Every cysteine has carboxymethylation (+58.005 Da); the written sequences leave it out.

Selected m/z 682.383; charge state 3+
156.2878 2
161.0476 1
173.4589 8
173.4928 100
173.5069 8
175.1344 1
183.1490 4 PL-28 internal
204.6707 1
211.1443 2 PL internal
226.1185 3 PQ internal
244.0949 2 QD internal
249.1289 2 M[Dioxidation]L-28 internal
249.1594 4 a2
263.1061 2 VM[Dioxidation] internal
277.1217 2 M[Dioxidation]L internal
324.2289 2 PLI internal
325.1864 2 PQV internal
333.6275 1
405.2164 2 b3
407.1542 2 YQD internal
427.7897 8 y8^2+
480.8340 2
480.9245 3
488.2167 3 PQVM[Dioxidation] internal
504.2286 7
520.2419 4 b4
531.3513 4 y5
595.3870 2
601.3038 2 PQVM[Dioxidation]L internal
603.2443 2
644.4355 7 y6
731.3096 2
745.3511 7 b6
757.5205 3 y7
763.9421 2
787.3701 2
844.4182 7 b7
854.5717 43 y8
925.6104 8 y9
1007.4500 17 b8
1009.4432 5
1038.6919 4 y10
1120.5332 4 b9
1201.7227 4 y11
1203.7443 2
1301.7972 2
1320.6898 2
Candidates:
- IYQDPQVM[Dioxidation]LAPLISIALK | fairly high
Bond coverage: 10 of 17 | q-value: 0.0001 | Order not shown by the fragments: I1-Q3, P5-Q6, S14-K18

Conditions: organism=Sus scrofa. The study compares the proteomes of decellularized extracellular matrix (dECM) biomaterials from two porcine tissue sources. Native vocal fold tissue, vocal fold dECM, and a commercial small intestinal submucosa dECM were each analysed in six runs. Peptides were generated by digestion with trypsin. Tandem mass spectra were obtained on Orbitrap Fusion.